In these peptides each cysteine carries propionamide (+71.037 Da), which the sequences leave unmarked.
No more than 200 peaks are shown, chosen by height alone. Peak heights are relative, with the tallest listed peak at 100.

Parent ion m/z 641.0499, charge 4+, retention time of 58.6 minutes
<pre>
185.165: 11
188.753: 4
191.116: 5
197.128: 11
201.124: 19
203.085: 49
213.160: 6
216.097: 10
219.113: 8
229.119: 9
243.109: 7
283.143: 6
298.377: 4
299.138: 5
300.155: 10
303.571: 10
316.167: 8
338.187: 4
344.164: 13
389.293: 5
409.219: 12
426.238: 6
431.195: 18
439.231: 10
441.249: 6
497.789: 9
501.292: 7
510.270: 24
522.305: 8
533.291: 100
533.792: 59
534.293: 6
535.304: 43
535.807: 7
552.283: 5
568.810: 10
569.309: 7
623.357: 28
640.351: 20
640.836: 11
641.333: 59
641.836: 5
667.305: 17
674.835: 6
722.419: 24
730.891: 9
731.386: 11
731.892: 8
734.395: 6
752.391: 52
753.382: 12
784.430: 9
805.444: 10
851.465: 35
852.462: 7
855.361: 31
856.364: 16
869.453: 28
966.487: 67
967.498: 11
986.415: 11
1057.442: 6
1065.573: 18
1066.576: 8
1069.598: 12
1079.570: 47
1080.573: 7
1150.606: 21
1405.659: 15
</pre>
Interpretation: TVYLVHNFTESGGVAMGMYNQDK
How sure: probable, 90%
Alternatives: none found
Modifications: none
Chemical formula: C112H169N29O36S2
Calculated monoisotopic mass: 2560.1726 Da
Error: -0.8 ppm
Cleavages seen: 7 of 22
Residues whose order the peaks leave open: T1-V2, Y3-G12, G17-M18, Y19-K23
Annotated peaks: 855.36 y7, 201.12 b2, 667.31 y5, 856.36 y7 isotope, 1405.66 b13, 986.42 y8, 1057.44 y9, 674.84 b12++
Likely co-fragmented peptide: SGAPVM(ox)SLLSFR [z=2] - 216.10 b3, 409.22 y3, 522.31 y4, 722.42 y6, 869.45 y7, 1065.57 y9

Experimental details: Sample source (organism): Bos taurus. Sample details: strain: German Holstein; material: kidney cortex and medulla; medium: total mixed ration, 15% crude protein. Proteins were proteolysed with trypsin. MS/MS acquired on Q Exactive HF.